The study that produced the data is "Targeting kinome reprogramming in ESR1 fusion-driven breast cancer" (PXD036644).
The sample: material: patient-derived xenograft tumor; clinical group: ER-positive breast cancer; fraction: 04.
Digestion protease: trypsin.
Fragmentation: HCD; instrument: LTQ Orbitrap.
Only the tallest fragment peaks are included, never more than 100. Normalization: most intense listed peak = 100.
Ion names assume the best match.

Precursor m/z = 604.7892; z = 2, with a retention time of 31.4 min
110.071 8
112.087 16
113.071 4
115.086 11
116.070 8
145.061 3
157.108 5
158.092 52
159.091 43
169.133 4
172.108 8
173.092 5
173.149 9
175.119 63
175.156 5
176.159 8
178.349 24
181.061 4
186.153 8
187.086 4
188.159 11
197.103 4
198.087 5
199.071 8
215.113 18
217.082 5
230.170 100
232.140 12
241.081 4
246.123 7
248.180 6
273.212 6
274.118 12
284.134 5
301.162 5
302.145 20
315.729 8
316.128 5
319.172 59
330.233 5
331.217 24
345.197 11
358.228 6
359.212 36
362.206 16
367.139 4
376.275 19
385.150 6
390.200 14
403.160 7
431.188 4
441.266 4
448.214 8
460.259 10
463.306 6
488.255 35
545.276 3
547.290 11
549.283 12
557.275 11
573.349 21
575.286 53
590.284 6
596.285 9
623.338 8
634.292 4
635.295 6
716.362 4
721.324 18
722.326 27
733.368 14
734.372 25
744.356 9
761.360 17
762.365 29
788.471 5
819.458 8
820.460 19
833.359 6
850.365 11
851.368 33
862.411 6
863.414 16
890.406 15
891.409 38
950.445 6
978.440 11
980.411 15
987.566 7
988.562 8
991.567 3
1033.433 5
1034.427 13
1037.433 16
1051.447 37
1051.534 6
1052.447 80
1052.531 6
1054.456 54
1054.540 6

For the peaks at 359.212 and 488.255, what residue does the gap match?
The match is glutamate (E): gap 129.043, residue mass 129.043.

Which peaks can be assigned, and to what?
230.170 whole tag; 175.119 y1; 319.172 y3; 575.286 b3; 158.092 y1-NH3; 159.091 imm. W; 359.212 b1; 488.255 b2; 331.217 a1; 302.145 y3-NH3; 215.113 y2-NH3; 721.324 y6; 761.360 b4; 112.087 imm. R-NH3; 890.406 b5; 733.368 a4; 232.140 y2; 850.365 y7; 547.290 a3; 557.275 b3-H2O; 460.259 a2; 448.214 y4; 403.160 internal ESW; 385.150 internal ESW-H2O; 862.411 a5; 301.162 y3-H2O; 157.108 y1-H2O; 431.188 y4-NH3; 634.292 y5

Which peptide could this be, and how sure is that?
[TMT6plex]-EESWESGR, probability 0.99

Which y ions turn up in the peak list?
y1, y2, y3, y4, y5, y6 and y7.

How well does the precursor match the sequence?
The expected m/z is 604.7909, making the error -2.8 ppm.

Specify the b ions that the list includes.
b1, b2, b3, b4 and b5.

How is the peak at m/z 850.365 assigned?
The annotation at m/z 850.365 is y7, which stands for the last 7 residues (ESWESGR), charge 1+.